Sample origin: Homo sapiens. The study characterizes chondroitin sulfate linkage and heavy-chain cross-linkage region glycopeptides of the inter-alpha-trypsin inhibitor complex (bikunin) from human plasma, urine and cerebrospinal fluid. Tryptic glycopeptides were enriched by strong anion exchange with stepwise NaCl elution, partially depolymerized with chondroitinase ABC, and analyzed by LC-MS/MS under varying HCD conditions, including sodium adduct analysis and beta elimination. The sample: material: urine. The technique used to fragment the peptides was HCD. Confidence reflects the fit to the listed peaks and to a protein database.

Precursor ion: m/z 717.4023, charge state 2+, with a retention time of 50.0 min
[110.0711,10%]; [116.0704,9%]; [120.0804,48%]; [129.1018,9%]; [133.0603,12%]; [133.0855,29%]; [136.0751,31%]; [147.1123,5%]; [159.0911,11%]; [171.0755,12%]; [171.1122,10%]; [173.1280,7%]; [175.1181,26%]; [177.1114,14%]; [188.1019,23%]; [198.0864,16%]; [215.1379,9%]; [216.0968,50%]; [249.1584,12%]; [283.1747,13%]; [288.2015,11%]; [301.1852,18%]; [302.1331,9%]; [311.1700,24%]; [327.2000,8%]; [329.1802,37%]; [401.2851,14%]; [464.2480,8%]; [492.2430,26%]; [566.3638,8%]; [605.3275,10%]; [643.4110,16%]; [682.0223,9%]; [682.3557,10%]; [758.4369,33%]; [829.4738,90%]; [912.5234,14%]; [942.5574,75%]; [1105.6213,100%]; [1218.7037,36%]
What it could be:
  NTLYLADEIIIR (99%)
Mods: none
Precursor error: -1.8 ppm
Matched intensity: 72%
Protein match: Uromodulin (UMOD, P07911)
Protein's organism: Homo sapiens
Order taken from the database: N1-T2, E8-I9
Assignments:
[110.0711,10%] = ?; [116.0704,9%] = ?; [120.0804,48%] = ?; [129.1018,9%] = ?; [133.0603,12%] = ?; [133.0855,29%] = ?; [136.0751,31%] = Y immonium; [147.1123,5%] = ?; [159.0911,11%] = ?; [171.0755,12%] = ?; [171.1122,10%] = ?; [173.1280,7%] = ?; [175.1181,26%] = y1; [177.1114,14%] = ?; [188.1019,23%] = a2; [198.0864,16%] = b2-H2O; [215.1379,9%] = int TL; [216.0968,50%] = b2; [249.1584,12%] = ?; [283.1747,13%] = ?; [288.2015,11%] = y2; [301.1852,18%] = a3; [302.1331,9%] = ?; [311.1700,24%] = b3-H2O; [327.2000,8%] = ?; [329.1802,37%] = b3; [401.2851,14%] = y3; [464.2480,8%] = a4; [492.2430,26%] = b4; [566.3638,8%] = ?; [605.3275,10%] = b5; [643.4110,16%] = y5; [682.0223,9%] = ?; [682.3557,10%] = ?; [758.4369,33%] = y6; [829.4738,90%] = y7; [912.5234,14%] = ?; [942.5574,75%] = y8; [1105.6213,100%] = y9; [1218.7037,36%] = y10